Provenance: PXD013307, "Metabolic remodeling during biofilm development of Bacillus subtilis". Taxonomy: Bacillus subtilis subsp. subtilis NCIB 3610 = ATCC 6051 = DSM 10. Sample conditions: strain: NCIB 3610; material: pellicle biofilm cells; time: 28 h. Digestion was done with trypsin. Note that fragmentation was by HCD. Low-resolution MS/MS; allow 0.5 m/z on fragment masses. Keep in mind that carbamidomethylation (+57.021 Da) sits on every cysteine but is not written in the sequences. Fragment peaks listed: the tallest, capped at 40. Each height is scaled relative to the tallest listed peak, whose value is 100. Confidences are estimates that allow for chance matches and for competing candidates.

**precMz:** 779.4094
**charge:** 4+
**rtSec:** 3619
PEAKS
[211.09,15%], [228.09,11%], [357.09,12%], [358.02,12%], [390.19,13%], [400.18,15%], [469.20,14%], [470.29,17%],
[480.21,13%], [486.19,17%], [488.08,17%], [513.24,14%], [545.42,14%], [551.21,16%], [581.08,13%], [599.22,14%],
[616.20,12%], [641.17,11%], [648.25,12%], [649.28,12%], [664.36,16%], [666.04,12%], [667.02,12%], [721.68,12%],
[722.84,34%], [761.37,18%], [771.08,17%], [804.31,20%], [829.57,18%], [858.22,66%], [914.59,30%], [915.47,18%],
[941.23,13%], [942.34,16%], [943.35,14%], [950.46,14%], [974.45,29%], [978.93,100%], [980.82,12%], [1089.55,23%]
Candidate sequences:
  GQTQALSVCTLGALGDVQILDGLGVEESKR, 90%
Chemical formula: C131H224N38O47S; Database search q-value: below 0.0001; Organism: Bacillus subtilis
Interpreted peaks: 390.19 [y3], 469.20 [b5-NH3], 486.19 [b5], 545.42 [y10++], 599.22 [b6], 648.25 [y5], 722.84 [y13++], 804.31 [y7], 829.57 [y15++], 858.22 [y16++], 914.59 [y17++], 950.46 [y18++], 974.45 [y9], 978.93 [y19++], 1089.55 [y10]